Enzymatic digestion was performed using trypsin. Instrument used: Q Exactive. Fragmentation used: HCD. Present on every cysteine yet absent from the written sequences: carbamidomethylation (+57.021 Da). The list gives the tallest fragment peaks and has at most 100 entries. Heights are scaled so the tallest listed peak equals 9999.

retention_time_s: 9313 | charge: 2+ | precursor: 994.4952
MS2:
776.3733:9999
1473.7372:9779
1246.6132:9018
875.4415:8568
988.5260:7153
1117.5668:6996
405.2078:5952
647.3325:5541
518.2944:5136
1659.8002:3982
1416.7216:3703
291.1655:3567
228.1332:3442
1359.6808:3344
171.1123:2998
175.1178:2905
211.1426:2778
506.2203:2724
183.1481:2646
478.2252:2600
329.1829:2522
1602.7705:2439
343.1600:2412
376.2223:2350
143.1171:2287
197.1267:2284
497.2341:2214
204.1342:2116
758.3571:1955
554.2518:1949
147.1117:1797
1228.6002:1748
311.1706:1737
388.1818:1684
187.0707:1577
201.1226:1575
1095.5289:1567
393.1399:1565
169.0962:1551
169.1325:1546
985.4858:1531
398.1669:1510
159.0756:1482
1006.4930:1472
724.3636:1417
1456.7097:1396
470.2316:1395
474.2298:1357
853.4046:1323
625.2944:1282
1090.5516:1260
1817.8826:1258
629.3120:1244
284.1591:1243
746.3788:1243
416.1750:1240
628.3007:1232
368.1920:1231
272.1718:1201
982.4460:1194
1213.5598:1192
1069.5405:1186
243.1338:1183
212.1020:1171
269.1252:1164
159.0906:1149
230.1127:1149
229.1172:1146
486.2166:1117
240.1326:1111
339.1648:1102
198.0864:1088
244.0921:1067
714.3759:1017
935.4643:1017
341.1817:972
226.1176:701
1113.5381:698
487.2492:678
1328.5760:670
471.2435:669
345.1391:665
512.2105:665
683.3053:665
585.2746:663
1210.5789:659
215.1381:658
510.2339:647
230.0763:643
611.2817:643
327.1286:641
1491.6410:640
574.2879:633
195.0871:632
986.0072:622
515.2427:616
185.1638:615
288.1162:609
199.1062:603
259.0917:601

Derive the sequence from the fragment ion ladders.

The precursor appears at m/z 994.4952 with charge 2+; its neutral mass is 1986.976 Da.

Series: y; read from: C-terminus; start: water plus a proton (19.018):
y1 147.1117: +128.0939 = K
y2 204.1342: +57.0225 = G
y3 291.1655: +87.0313 = S
y4 405.2078: +114.0423 = N
y5 518.2944: +113.0866 = L/I
y6 647.3325: +129.0381 = E
y7 776.3733: +129.0408 = E
y8 875.4415: +99.0682 = V
y9 988.5260: +113.0845 = L/I
y10 1117.5668: +129.0408 = E
y11 1246.6132: +129.0464 = E
y12 1359.6808: +113.0676 = L/I
y13 1416.7216: +57.0408 = G
y14 1473.7372: +57.0156 = G
y15 1602.7705: +129.0333 = E
y16 1659.8002: +57.0297 = G
y18 1817.8826: +158.0824 = possibly A + S, or G + T (order not shown)
MH+ exceeds the last y ion by 170.10, corresponding to possibly A + V, or G + L/I (order not shown)

The b-ion series, read from the N-terminus, with a start of 1.007 (one proton):
b2 171.1123: +170.1050 = possibly A + V, or G + L/I (order not shown)
b3 228.1332: +57.0209 = G
b4 329.1829: +101.0497 = T
b? 515.2427: +186.0598 = possibly W, or A + D, or E + G (order not shown)
b? 1113.5381: +598.2954 = an unresolved gap

These steps get as far as <170.1050>GTGEGGLEELVEELNSGK, leaving the gaps open. L is written for L/I.

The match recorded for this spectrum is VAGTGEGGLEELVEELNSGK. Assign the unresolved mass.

The gap of 170.1050 is VA, calculated 170.106.
Whole peptide: calculated 1986.975 Da, measured 1986.976.

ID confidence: secure
Peaks accounted for: {"a(2)": 143.1171, "y(1)": 147.1117, "internal GT": 159.0756, "b(2)": 171.1123, "internal GE": 187.0707, "internal VE-28": 201.1226, "y(2)": 204.1342, "internal AGT-18": 212.1020, "internal LE-28": 215.1381, "b(3)": 228.1332, "internal VE": 229.1172, "internal AGT": 230.1127, "internal LE": 243.1338, "internal GEG": 244.0921, "internal EE": 259.0917, "internal TGE": 288.1162, "y(3)": 291.1655, "b(4)-18": 311.1706, "b(4)": 329.1829, "internal GTGE": 345.1391, "b(5)-18": 368.1920, "y(4)-17": 388.1818, "y(4)": 405.2078, "internal EELV": 471.2435, "internal EELN": 486.2166, "a(6)": 487.2492, "b(6)-18": 497.2341, "b(6)": 515.2427, "y(5)": 518.2944, "b(7)-18": 554.2518, "b(8)-18": 611.2817, "y(6)": 647.3325, "b(9)-18": 724.3636, "y(7)-18": 758.3571, "y(7)": 776.3733, "b(10)-18": 853.4046, "y(8)": 875.4415, "b(11)-18": 982.4460, "p-18^2": 985.4858, "y(9)": 988.5260, "b(12)-18": 1095.5289, "b(12)": 1113.5381, "y(10)": 1117.5668, "y(11)-18": 1228.6002, "y(11)": 1246.6132, "y(12)": 1359.6808, "y(13)": 1416.7216, "y(14)-17": 1456.7097, "y(14)": 1473.7372, "y(15)": 1602.7705, "y(16)": 1659.8002, "y(18)": 1817.8826}